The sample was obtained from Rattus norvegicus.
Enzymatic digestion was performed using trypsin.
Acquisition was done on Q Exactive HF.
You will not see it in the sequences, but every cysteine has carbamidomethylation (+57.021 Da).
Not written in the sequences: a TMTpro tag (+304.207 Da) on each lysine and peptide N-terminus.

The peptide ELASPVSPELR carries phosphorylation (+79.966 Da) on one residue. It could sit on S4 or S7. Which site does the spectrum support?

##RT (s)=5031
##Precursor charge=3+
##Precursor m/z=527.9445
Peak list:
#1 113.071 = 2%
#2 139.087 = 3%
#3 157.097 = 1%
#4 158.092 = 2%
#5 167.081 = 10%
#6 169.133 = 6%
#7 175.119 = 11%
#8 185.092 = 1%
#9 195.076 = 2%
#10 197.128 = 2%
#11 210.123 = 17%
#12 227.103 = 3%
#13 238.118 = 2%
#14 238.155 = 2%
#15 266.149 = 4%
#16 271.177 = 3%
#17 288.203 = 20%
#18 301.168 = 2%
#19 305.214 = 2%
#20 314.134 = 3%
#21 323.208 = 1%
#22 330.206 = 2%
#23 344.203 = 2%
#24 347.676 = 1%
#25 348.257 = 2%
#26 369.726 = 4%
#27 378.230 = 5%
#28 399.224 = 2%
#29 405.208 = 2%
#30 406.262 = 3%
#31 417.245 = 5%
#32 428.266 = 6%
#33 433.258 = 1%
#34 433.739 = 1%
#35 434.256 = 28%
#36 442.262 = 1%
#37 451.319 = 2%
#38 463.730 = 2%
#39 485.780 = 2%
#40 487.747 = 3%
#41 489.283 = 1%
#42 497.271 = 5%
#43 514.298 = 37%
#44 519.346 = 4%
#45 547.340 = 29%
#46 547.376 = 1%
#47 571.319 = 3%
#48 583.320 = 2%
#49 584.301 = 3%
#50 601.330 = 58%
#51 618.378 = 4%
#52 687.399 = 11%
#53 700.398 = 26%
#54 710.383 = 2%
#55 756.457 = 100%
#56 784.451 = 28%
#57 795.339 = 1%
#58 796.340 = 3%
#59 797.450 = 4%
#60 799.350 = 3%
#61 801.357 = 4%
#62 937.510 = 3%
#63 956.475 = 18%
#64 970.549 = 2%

It sits on S4: ELAS(ph)PVSPELR. A fit to y5 at 601.330, y6 at 700.398 and y7 at 797.450 is obtained with S4 and not with S7.

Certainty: 99%
Labelled peaks:
* 175.119 = y1
* 288.203 = y2
* 417.245 = y3
* 514.298 = y4
* 601.330 = y5
* 301.168 = y5^2
* 700.398 = y6
* 797.450 = y7
* 434.256 = b1
* 547.340 = b2
* 618.378 = b3
* 158.092 = y1-NH3
* 271.177 = y2-NH3
* 497.271 = y4-NH3
* 583.320 = y5-H2O
* 584.301 = y5-NH3
* 433.739 = y8-H3PO4^2
* 937.510 = y9-H3PO4
* 687.399 = b4-H3PO4
* 784.451 = b5-H3PO4
* 970.549 = b7-H3PO4
* 406.262 = a1
* 519.346 = a2
* 157.097 = SP-CO internal
* 167.081 = SP-H2O internal
* 169.133 = PV-CO internal
* 185.092 = SP internal
* 197.128 = PV internal
* 227.103 = PE internal
* 314.134 = SPE internal
* 305.214 = whole tag